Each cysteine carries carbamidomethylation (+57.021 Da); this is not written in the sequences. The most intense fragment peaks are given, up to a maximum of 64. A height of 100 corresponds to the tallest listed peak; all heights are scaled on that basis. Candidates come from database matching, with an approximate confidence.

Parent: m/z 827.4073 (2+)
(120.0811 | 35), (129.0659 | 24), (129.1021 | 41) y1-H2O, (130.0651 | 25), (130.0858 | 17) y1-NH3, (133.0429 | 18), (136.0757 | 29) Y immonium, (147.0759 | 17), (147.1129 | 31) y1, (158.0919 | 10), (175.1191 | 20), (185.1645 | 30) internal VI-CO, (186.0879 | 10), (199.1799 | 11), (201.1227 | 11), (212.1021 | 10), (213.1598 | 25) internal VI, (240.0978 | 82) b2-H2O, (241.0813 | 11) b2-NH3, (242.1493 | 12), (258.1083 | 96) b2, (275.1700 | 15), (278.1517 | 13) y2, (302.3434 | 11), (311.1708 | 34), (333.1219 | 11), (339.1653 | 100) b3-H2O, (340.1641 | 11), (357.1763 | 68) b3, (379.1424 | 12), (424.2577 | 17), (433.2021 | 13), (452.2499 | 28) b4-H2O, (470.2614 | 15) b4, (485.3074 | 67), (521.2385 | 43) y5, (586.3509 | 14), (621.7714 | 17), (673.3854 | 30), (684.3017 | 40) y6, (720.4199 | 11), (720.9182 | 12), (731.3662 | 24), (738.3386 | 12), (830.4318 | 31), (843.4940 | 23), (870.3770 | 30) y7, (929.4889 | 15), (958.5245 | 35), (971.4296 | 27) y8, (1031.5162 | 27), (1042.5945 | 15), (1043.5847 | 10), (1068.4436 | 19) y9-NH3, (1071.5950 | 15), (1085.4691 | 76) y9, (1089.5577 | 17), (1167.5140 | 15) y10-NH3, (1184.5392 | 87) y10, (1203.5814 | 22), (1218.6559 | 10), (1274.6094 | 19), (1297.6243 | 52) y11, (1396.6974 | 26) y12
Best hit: EQVIVNTWYGGEMK
Confidence: strong
PTMs: none | Elemental formula: C74H112N18O23S | Monoisotopic mass: 1652.7868 Da | Bonds covered: 10 of 13 | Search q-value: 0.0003 | Observed mass: 1652.800 Da

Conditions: Digestion: trypsin.